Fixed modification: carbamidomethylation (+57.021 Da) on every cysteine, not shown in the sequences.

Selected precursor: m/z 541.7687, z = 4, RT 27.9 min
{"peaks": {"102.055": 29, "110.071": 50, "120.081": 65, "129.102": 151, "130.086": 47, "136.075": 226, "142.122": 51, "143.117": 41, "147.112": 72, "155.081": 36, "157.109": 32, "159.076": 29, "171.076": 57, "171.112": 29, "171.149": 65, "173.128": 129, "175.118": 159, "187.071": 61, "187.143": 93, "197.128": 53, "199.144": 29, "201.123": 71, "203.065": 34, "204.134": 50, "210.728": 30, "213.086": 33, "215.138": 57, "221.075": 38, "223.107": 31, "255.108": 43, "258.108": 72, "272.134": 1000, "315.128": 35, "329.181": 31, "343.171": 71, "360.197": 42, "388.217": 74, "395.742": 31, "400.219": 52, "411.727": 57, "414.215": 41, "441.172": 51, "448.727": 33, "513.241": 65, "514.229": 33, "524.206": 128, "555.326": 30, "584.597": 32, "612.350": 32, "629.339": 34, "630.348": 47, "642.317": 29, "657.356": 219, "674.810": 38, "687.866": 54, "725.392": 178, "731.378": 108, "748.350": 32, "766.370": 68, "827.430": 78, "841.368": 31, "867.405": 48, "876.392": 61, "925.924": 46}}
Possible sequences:
1. ITVVAGEHNIEETEHTEQK, 90%
Modified residues: none
Elemental formula: C91H146N26O35
Calculated monoisotopic mass: 2163.0444 Da
Bonds covered: 5 of 18
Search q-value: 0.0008
Source protein: Coagulation factor IX (F9, P00740)
Protein positions: 275-293
Organism: Homo sapiens
Residues whose order the peaks leave open: I1-T2, A5-E14, H15-Q18
Ions assigned: 129.10 y1-18, 187.14 a2, 147.11 y1, 876.39 y15^2+, 215.14 b2, 197.13 b2-18, 110.07 H immonium, 130.09 y1-17, 925.92 y16^2+, 584.60 y15^3+, 642.32 y5, 102.06 E immonium

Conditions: Sample species: Homo sapiens. Dental calculus (5–10 mg) demineralized in 0.5 M EDTA, lysed in SDS/DTT buffer, FASP with urea washes, iodoacetamide alkylation, overnight trypsin digestion, C18 StageTip cleanup; label-free LC-MS/MS on a Q Exactive HF-X. Sample details: material: dental calculus; extract: EDTA demineralization, FASP tryptic digest. Digestion enzyme: trypsin.